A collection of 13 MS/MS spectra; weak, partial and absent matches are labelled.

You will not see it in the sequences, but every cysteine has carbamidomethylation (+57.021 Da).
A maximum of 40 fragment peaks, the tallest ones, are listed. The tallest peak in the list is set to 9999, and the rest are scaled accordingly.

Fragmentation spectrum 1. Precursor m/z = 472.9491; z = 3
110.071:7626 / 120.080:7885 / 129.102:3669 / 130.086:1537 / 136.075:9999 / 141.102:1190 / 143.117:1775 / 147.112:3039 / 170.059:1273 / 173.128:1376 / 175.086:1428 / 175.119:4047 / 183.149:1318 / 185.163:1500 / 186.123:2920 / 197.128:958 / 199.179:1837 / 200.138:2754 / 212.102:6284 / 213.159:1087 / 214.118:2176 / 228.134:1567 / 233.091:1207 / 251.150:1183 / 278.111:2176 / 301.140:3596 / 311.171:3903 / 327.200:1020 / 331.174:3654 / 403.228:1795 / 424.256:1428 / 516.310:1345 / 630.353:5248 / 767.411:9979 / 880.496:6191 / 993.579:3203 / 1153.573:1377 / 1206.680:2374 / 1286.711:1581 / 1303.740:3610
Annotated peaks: 175.119 y1 +R, 403.228 y3 +VE, 516.310 y4 +L, 630.353 y5 +N, 767.411 y6 +H, 880.496 y7 +I, 993.579 y8 +I, 1206.680 y10 +NV, 1303.740 y11 +P, 424.256 b4, 1286.711 y11-NH3, 183.149 a2, 185.163 VI-CO internal, 186.123 NV-CO internal, 200.138 NL-CO internal, 212.102 PN internal, 213.159 VI internal, 214.118 NV internal, 228.134 NL internal, 251.150 IH internal, 311.171 PNV internal, 327.200 NVI internal, 110.071 immonium H
Assignment: LPNVIIHNLVER [99%]
Formula: C64H109N19O17; Cleavages seen: 9 of 11; Residues the ladder does not order: N3-V4, V10-E11

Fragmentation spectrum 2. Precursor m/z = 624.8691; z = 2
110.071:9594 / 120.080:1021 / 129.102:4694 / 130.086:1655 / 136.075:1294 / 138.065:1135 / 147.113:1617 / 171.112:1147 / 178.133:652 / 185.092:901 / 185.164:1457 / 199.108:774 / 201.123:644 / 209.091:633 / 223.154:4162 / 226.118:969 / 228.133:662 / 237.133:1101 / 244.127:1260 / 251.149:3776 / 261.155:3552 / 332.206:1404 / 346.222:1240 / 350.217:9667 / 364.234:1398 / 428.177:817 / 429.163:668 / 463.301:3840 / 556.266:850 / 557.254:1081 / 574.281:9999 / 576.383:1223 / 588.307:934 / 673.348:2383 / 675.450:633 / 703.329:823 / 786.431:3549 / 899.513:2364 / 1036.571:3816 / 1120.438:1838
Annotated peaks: 147.113 y1 +K, 261.155 y2 +N, 574.281 y5 +PSE, 673.348 y6 +V, 786.431 y7 +L, 899.513 y8 +I, 1036.571 y9 +H, 350.217 b3 +LVH, 463.301 b4 +I, 576.383 b5 +L, 675.450 b6 +V, 129.102 y1-H2O, 130.086 y1-NH3, 244.127 y2-NH3, 556.266 y5-H2O, 557.254 y5-NH3, 332.206 b3-H2O, 185.164 a2, 185.092 PS internal, 223.154 HI-CO internal, 237.133 VH internal, 251.149 HI internal, 364.234 HIL internal, 428.177 PSEN internal, 110.071 immonium H
Assignment: LVHILVPSENK [99%]
Formula: C57H97N15O16; Cleavages seen: 7 of 10; Residues the ladder does not order: L1-V2, P7-E9

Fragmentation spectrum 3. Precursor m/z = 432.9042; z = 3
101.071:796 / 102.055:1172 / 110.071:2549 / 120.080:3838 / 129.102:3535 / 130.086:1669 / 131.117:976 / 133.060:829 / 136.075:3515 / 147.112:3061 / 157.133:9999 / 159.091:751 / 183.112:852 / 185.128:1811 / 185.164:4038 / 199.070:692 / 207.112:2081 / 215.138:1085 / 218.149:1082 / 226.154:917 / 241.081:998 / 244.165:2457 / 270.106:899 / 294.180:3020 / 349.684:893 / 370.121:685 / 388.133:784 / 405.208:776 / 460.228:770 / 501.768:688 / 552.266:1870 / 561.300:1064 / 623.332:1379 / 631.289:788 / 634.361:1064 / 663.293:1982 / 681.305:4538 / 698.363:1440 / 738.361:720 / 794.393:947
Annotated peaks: 147.112 y1 +K, 244.165 y2 +P, 561.300 y5 +GM(ox)L, 698.363 y6 +H, 349.684 y6++, 129.102 y1-H2O, 130.086 y1-NH3, 226.154 y2-H2O, 634.361 y6-CH4SO, 185.164 a2, 102.055 immonium E, 110.071 immonium H
Assignment: VIESAVHGM(ox)LPK [90%]
Formula: C57H97N15O17S; Cleavages seen: 4 of 11; Residues the ladder does not order: V1-V6, G8-L10

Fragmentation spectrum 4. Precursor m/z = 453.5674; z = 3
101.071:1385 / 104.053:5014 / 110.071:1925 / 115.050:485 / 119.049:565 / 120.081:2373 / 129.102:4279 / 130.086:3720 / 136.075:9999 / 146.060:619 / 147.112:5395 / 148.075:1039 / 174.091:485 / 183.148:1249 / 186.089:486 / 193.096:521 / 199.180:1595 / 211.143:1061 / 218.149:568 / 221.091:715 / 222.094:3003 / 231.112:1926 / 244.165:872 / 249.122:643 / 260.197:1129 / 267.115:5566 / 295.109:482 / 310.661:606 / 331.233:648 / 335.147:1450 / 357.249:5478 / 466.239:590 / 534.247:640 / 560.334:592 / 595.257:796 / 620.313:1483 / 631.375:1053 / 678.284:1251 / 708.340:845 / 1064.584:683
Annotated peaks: 147.112 y1 +K, 260.197 y2 +L, 357.249 y3 +P, 1064.584 y10, 295.109 b2 +MY, 129.102 y1-H2O, 130.086 y1-NH3, 267.115 a2, 115.050 GG internal, 183.148 IP-CO internal, 186.089 GQ internal, 193.096 YG-CO internal, 211.143 IP internal, 221.091 YG internal, 466.239 NTHI internal, 101.071 immonium Q, 104.053 immonium M, 110.071 immonium H, 136.075 immonium Y
Assignment: MYGGQNTHIPLK [90%]
Formula: C60H95N17O17S; Cleavages seen: 4 of 11; Residues the ladder does not order: M1-Y2, G3-I9

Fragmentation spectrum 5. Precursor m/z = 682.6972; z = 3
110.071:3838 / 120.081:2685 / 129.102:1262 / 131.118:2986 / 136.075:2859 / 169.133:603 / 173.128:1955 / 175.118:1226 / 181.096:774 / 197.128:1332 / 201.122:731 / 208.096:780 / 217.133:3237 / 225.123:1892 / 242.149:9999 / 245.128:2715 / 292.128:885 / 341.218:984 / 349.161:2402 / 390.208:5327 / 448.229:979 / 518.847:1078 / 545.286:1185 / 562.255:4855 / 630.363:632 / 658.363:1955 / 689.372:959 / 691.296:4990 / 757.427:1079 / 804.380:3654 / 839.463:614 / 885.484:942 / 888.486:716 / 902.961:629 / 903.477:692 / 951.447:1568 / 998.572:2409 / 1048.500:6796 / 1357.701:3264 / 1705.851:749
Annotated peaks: 175.118 y1 +R, 390.208 y4 +GTG, 562.255 y6 +GD, 691.296 y7 +E, 804.380 y8 +I, 951.447 y9 +F, 1048.500 y10 +P, 1357.701 y13 +PIV, 1705.851 y16 +PNH, 902.961 y17++ +V, 242.149 b2 +LQ, 341.218 b3 +V, 689.372 b6 +PNH, 998.572 b9 +PIV, 225.123 b2-NH3, 169.133 VP-CO internal, 197.128 VP internal, 217.133 PF-CO internal, 245.128 PF internal, 349.161 PNH internal, 448.229 VPNH internal, 658.363 PNHPIV internal, 110.071 immonium H, 120.081 immonium F
Assignment: LQVPNHPIVPFIEGDGTGR [99%]
Formula: C92H144N26O27; Cleavages seen: 10 of 18; Residues the ladder does not order: L1-Q2, P4-H6, P7-V9, G14-D15, G16-G18

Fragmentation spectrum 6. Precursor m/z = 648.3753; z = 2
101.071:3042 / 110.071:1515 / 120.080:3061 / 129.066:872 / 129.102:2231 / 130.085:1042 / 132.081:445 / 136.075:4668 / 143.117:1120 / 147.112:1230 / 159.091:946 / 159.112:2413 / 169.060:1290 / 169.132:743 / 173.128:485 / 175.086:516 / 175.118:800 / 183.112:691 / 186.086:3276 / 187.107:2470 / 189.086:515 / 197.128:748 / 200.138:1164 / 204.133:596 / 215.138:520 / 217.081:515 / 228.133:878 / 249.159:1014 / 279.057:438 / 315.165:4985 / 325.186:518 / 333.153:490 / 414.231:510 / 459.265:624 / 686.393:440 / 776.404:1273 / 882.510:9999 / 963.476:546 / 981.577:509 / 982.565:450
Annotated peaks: 175.118 y1 +R, 459.265 y5, 686.393 y7 +QV, 882.510 y9 +PV, 981.577 y10 +V, 187.107 b2 +SV, 315.165 b3 +Q, 414.231 b4 +V, 159.112 a2, 228.133 GGL internal, 325.186 QVP internal, 101.071 immonium Q
Assignment: SVQVPVQVGGGLR [99%]
Formula: C56H98N18O17; Cleavages seen: 6 of 12; Residues the ladder does not order: S1-V2, P5-V6, Q7-V8, G9-L12

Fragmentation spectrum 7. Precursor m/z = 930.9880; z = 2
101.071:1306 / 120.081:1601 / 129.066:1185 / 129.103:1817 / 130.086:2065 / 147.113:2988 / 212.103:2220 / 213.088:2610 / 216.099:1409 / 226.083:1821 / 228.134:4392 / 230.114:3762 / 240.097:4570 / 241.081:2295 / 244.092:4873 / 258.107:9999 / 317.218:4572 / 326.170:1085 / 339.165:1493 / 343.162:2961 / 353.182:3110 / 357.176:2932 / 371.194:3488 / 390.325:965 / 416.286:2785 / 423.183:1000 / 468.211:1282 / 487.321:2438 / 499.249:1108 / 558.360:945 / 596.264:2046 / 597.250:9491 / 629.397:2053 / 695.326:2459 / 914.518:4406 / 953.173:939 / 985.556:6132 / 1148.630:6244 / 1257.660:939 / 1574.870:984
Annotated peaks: 147.113 y1 +K, 317.218 y3 +GL, 416.286 y4 +V, 487.321 y5 +A, 558.360 y6 +A, 629.397 y7 +A, 914.518 y10 +GDI, 985.556 y11 +A, 1148.630 y12 +Y, 258.107 b2 +QE, 371.194 b3 +I, 129.103 y1-H2O, 130.086 y1-NH3, 240.097 b2-H2O, 241.081 b2-NH3, 353.182 b3-H2O, 468.211 b4-NH3, 596.264 b5-H2O, 597.250 b5-NH3, 695.326 b6-H2O, 101.071 a1, 230.114 a2, 129.066 AG internal, 216.099 NE-CO internal, 226.083 NE-H2O internal, 228.134 IN internal, 244.092 NE internal, 339.165 EIN-H2O internal, 343.162 NEV internal, 357.176 EIN internal
Assignment: QEINEVYAGDIAAAVGLK [99%]
Formula: C82H133N21O28; Cleavages seen: 11 of 17; Residues the ladder does not order: Q1-E2, N4-V6, G9-I11, G16-L17

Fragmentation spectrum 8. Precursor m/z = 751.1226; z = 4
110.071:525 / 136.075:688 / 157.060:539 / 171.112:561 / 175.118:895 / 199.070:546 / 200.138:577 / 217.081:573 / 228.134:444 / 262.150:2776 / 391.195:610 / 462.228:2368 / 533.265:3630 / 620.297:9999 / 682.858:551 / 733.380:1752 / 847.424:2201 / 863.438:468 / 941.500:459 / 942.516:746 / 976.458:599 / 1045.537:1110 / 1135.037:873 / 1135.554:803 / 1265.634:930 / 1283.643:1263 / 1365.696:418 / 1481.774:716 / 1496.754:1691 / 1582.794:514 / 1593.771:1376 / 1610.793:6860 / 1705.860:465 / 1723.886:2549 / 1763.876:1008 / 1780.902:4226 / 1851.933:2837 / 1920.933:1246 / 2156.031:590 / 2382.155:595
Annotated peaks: 175.118 y1 +R, 262.150 y2 +S, 391.195 y3 +E, 462.228 y4 +A, 620.297 y6 +SA, 733.380 y7 +L, 847.424 y8 +N, 976.458 y9 +E, 171.112 b2 +LG, 533.265 b5 +AYQ, 1045.537 b9, 1283.643 b11 +HT, 1496.754 b13 +VN, 1610.793 b14 +N, 1723.886 b15 +L, 1780.902 b16 +G, 1851.933 b17 +A, 1135.037 b21++, 2382.155 b22 +L, 1265.634 b11-H2O, 682.858 b12-H2O++, 1593.771 b14-NH3, 1705.860 b15-H2O, 1763.876 b16-NH3, 1582.794 a14, 199.070 SE-H2O internal, 200.138 NL-CO internal, 217.081 SE internal, 228.134 NL internal, 110.071 immonium H, 136.075 immonium Y
Assignment: LGAYQNRLEHTVNNLGASSENLSAAESR [99%]
Formula: C124H201N41O46; Cleavages seen: 17 of 27; Residues the ladder does not order: L1-G2, A3-Q5, N6-E9, H10-T11, V12-N13, S23-A24

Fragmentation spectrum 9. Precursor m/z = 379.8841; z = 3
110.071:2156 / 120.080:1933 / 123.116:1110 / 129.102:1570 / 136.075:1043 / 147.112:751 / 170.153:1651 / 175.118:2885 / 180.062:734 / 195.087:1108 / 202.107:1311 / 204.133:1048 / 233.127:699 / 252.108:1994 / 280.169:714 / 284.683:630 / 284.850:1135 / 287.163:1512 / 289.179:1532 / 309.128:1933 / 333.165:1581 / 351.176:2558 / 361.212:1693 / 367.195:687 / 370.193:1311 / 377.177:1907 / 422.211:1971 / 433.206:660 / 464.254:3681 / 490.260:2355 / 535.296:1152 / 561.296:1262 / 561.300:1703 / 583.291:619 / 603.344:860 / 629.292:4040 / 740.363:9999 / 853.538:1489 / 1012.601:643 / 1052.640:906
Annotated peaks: 175.118 y1 +R, 377.177 y3 +SD, 490.260 y4 +L, 603.344 y5 +I, 195.087 b2 +GH, 309.128 b3 +N, 422.211 b4 +I, 535.296 b5 +L, 110.071 immonium H
Assignment: GHNILILSDR [98%]
Formula: C49H84N16O15; Cleavages seen: 7 of 9; Residues the ladder does not order: G1-H2, S8-D9

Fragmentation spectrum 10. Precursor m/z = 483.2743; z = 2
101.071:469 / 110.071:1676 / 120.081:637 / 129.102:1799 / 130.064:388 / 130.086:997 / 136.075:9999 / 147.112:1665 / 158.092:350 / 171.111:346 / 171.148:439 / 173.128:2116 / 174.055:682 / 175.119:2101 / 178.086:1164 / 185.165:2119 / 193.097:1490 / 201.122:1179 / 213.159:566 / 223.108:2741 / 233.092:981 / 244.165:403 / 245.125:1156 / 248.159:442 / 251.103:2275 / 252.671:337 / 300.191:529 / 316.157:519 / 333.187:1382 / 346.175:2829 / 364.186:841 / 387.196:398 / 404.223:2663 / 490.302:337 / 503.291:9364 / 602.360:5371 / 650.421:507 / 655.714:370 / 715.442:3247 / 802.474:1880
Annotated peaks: 175.119 y1 +R, 333.187 y3 +AS, 404.223 y4 +A, 503.291 y5 +V, 602.360 y6 +V, 715.442 y7 +L, 802.474 y8 +S, 251.103 b2 +YS, 364.186 b3 +L, 158.092 y1-NH3, 245.125 y2-NH3, 316.157 y3-NH3, 387.196 y4-NH3, 233.092 b2-H2O, 346.175 b3-H2O, 223.108 a2, 171.111 VA internal, 173.128 SL-CO internal, 185.165 LV-CO internal, 201.122 SL internal, 213.159 LV internal, 300.191 SLV internal, 136.075 immonium Y
Assignment: YSLVVAASR [99%]
Formula: C43H72N12O13; Cleavages seen: 7 of 8; Residues the ladder does not order: A7-S8

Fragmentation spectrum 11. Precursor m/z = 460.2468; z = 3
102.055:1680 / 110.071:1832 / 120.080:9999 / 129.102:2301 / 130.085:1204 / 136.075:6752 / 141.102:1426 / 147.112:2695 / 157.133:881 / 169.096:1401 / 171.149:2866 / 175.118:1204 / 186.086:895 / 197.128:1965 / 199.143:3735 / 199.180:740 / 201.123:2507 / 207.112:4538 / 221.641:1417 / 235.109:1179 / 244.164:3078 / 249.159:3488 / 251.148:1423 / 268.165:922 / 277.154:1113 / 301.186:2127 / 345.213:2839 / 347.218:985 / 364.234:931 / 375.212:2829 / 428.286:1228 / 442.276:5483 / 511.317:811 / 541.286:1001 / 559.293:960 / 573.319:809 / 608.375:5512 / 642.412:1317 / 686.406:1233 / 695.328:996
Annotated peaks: 175.118 y1 +R, 442.276 y4 +PGI, 221.641 y4++, 251.148 b2 +LH, 364.234 b3 +L, 695.328 b6 +DES, 277.154 y5-H2O++, 102.055 immonium E, 110.071 immonium H
Assignment: LHLDESLEPGIR [50%]

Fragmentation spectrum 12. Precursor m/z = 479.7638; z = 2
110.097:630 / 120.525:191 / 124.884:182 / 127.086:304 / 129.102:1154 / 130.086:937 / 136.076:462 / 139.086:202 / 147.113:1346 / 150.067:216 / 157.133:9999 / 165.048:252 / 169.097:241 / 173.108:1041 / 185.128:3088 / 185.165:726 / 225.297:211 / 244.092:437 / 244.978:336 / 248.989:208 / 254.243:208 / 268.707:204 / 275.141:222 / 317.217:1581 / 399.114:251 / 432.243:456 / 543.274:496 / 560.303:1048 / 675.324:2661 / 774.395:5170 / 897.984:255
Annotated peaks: 147.113 y1 +K, 317.217 y3 +GL, 432.243 y4 +D, 560.303 y5 +Q, 675.324 y6 +D, 774.395 y7 +V, 185.128 b2 +AI, 129.102 y1-H2O, 130.086 y1-NH3, 543.274 y5-NH3, 157.133 a2, 244.092 DQ internal
Assignment: AIVDQDGLK [98%]
Formula: C41H71N11O15; Cleavages seen: 6 of 8; Residues the ladder does not order: A1-I2, G7-L8

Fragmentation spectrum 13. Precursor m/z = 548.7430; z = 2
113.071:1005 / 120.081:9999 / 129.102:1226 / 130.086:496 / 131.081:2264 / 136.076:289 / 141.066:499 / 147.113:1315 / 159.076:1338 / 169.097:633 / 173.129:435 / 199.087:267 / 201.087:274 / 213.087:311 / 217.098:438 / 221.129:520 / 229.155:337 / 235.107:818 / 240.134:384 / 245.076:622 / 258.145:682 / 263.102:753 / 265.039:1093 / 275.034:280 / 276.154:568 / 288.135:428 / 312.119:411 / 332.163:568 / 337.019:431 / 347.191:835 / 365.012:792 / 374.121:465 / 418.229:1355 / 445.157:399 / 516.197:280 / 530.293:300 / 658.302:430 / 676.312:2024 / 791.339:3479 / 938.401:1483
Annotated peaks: 147.113 y1 +K, 276.154 y2 +E, 347.191 y3 +A, 418.229 y4 +A, 676.312 y6 +EE, 791.339 y7 +D, 938.401 y8 +F, 159.076 b2 +GT, 129.102 y1-H2O, 130.086 y1-NH3, 258.145 y2-H2O, 658.302 y6-H2O, 141.066 b2-H2O, 288.135 b3-H2O, 131.081 a2, 201.087 EA internal, 235.107 FD-CO internal, 245.076 DE internal, 263.102 FD internal, 374.121 DEE internal, 445.157 DEEA internal, 120.081 immonium F
Assignment: GTFDEEAAEK [99%]
Formula: C46H69N11O20; Cleavages seen: 7 of 9; Residues the ladder does not order: G1-T2

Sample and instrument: Cleavage enzyme: trypsin. Data were collected on Q Exactive. These are deconvoluted peaks, so an ion of higher charge, the precursor included, can appear at its 1+ m/z.